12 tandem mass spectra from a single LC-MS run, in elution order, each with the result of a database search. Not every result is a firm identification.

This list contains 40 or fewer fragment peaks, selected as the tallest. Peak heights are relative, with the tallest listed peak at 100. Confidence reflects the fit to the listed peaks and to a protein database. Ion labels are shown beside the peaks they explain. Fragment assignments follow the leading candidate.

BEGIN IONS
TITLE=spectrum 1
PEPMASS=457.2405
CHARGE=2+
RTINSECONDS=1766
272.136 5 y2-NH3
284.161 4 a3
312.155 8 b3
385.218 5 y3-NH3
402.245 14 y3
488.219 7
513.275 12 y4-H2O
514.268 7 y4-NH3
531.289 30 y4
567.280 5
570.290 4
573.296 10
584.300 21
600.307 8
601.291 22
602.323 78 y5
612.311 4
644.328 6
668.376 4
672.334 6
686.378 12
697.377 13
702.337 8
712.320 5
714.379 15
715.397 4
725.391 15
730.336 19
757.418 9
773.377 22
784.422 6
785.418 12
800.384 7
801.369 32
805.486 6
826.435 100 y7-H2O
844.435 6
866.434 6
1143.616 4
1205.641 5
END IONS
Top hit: S(-h2o)EIAELNR (tentative, 55%); else SE(-h2o)IAELNR (doubtful, 35%)
Too few site-determining ions to place the modification firmly.
Measured neutral mass: 912.466 Da

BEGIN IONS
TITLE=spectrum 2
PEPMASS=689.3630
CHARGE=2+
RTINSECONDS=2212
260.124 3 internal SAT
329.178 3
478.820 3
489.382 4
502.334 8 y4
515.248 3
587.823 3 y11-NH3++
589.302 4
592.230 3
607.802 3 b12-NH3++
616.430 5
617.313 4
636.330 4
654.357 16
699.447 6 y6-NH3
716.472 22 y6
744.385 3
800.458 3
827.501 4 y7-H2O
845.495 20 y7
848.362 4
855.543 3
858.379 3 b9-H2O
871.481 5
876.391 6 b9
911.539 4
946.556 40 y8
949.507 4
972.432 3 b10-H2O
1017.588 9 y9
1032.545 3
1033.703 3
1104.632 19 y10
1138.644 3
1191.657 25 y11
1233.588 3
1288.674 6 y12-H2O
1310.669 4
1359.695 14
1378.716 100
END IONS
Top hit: AN(deam)SSATETINKLK (fairly confident, 95%)
Modified residues: deamidation on N2; Elemental formula: C57H100N16O23; Measured neutral mass: 1376.711 Da; Order not fixed by the main ion series: A1-N2, T8-I9, N10-K13

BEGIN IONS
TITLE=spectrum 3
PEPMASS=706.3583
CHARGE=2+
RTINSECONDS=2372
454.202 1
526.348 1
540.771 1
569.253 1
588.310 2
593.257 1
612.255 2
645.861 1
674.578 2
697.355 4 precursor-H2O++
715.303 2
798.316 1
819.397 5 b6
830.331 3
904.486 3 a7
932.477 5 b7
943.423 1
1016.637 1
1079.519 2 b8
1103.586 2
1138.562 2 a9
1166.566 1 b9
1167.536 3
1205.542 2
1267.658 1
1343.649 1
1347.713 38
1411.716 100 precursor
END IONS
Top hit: LREYQELM(ox)SVK (leaning, 65%)
Measured neutral mass: 1410.702 Da

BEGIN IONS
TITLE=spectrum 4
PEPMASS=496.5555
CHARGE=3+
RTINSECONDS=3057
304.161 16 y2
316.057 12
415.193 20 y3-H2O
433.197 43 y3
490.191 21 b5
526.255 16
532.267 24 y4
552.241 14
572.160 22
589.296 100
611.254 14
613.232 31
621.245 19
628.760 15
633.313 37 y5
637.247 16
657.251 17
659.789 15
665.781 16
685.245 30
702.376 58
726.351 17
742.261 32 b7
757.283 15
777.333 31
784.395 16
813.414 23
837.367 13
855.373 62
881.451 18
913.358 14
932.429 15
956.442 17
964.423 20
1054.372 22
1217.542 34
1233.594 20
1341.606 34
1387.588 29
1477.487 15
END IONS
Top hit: VAGM(ox)DVELTVEER plus an aluminium ion in place of three protons (+23.958 Da), site not determined (fairly confident, 90%)
Measured neutral mass: 1486.645 Da

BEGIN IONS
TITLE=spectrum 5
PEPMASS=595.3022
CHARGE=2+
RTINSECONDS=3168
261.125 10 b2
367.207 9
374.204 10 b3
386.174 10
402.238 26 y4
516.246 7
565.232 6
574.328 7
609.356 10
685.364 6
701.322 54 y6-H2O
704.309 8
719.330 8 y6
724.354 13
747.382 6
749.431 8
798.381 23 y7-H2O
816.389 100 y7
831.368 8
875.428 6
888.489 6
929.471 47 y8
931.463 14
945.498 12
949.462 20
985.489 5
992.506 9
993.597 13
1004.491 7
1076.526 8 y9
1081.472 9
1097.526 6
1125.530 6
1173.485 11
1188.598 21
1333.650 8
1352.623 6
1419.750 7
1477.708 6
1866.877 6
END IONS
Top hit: IM(ox)LPW(ox)DPTGK (tentative, 60%)
Measured neutral mass: 1188.590 Da

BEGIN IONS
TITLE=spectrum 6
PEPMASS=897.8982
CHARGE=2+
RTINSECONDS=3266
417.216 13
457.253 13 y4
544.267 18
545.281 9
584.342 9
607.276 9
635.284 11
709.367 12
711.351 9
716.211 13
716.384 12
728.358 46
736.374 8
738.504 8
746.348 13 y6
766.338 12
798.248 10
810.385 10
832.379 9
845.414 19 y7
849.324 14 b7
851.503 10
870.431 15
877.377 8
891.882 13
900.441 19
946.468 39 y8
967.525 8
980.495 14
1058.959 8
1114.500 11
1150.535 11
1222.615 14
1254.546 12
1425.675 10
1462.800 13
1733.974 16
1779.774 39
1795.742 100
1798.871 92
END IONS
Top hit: NQYDNDVTVW(ox)SPQGR (tentative, 40%)
Measured neutral mass: 1793.782 Da

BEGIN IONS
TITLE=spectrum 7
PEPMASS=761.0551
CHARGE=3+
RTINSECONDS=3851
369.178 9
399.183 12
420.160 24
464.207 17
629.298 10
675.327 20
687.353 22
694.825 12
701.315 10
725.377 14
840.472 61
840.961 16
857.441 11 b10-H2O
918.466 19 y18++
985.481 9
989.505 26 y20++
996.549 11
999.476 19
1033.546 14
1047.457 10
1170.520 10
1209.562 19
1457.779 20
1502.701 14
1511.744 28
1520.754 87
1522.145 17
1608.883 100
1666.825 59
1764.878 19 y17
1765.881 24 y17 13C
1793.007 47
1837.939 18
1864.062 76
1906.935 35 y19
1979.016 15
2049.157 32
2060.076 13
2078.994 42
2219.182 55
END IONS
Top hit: TTTAAAVASTGPSSRS(ph)PSTLLPK (doubtful, 30%); else TTTAAAVASTGPSSRSPS(ph)TLLPK (doubtful, 10%); else TTTAAAVASTGPSSRSPST(ph)LLPK (doubtful, 5%); else TTTAAAVASTGPSS(ph)RSPSTLLPK (doubtful, 5%)
Too few site-determining ions to place the modification firmly.
Measured neutral mass: 2280.143 Da

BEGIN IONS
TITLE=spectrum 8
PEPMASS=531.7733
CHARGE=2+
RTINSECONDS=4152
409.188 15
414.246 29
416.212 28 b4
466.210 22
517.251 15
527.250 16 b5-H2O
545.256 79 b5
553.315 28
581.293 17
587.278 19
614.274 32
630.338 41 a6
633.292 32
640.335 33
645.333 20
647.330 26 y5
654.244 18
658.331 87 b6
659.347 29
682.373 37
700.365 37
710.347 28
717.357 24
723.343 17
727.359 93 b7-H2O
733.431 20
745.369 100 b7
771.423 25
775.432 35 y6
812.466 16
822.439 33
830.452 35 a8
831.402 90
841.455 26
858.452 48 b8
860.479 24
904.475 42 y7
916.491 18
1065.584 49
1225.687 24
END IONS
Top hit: SAEKEISLW (confident, 99%)
Modified residues: none; Elemental formula: C48H75N11O16; Measured neutral mass: 1061.532 Da; Order not fixed by the main ion series: S1-A2

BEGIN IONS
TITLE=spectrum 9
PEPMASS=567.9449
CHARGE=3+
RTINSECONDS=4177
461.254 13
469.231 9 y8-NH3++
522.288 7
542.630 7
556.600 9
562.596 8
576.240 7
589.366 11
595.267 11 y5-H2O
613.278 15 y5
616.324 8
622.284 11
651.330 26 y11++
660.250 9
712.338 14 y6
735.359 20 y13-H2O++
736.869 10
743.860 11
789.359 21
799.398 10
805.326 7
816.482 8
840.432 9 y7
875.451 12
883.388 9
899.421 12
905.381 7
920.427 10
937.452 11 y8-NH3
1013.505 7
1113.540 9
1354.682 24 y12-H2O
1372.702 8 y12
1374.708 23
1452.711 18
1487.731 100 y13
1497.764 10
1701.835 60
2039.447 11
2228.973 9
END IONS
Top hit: DVDAAYLNKVELEAK with an aluminium ion in place of three protons (+23.958 Da) (unlocalised) (tentative, 40%)
Measured neutral mass: 1700.813 Da

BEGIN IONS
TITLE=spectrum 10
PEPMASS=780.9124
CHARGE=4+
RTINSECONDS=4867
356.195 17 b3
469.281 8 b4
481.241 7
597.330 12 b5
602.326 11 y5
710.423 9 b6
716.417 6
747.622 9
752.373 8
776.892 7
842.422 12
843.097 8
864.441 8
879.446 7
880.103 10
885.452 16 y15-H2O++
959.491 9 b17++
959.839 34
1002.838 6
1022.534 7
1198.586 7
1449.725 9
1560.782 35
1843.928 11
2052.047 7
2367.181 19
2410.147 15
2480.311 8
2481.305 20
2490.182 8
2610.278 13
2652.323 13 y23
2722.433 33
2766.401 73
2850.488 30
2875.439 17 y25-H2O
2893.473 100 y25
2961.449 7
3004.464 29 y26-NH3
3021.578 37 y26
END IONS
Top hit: VQQLQISVDQHGDNLKNTK(carb)SEIAELNR (doubtful, 30%); else VQQLQISVDQHGDNLK(carb)NTKSEIAELNR (doubtful, 10%)
Too few site-determining ions to place the modification firmly.
Measured neutral mass: 3119.620 Da

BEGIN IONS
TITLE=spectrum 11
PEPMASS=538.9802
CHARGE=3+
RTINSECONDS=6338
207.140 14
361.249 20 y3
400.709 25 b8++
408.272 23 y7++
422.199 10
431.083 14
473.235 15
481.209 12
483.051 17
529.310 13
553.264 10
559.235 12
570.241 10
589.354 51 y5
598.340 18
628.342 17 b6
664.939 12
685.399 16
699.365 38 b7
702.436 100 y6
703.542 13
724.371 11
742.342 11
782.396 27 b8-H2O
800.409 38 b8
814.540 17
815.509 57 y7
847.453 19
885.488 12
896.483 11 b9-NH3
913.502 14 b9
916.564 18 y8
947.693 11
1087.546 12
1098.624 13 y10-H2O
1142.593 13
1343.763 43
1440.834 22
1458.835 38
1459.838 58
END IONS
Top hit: VKGVDEATIIDILTK (fairly confident, 90%)
Modified residues: none; Elemental formula: C72H127N17O24; Measured neutral mass: 1613.919 Da; Order not fixed by the main ion series: V1-E6, D11-I12, L13-K15

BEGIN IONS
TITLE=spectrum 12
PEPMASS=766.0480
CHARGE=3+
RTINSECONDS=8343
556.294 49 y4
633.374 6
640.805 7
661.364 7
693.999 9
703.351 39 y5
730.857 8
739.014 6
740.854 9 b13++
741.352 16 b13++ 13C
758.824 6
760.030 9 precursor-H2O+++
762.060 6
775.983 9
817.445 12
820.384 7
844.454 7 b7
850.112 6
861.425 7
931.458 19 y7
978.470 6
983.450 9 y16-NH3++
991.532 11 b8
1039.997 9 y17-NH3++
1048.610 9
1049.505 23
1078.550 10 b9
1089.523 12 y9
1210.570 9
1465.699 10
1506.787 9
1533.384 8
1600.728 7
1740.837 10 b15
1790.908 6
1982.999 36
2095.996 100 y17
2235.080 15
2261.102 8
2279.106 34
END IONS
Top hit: SIIW(kyn)RPSFSEGTDLFSFFR (leaning, 80%)
Measured neutral mass: 2295.122 Da

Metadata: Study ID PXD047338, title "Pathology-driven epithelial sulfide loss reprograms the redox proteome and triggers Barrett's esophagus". Organism of origin: Homo sapiens. Enzymatic digestion was performed using trypsin. Tandem mass spectra were obtained on timsTOF Pro 2.